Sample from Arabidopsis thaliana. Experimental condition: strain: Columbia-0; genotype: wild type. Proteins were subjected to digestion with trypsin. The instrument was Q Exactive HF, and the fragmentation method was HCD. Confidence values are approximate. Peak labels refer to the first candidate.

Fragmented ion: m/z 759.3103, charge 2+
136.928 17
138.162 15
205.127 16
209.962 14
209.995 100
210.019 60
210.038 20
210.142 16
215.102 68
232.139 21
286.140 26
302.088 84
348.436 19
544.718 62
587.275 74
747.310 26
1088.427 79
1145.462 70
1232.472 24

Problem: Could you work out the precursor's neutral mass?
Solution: With 1.00728 as the proton mass, (m/z − 1.00728) × 2 = 1516.606 Da.

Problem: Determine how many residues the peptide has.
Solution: 14 residues in total.

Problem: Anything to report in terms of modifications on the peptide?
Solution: Yes, report carbamidomethylation on C9.

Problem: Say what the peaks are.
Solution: 232.139 is y_2 | 587.275 is y_5 | 747.310 is y_6 | 1088.427 is y_9 | 544.718 is y_9^2 | 1145.462 is y_10 | 1232.472 is y_11 | 215.102 is b_2 | 286.140 is b_3

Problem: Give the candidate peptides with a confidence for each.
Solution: VDASGPEDC(+57.02)PEEGR
Assignment confidence: near certain, 99%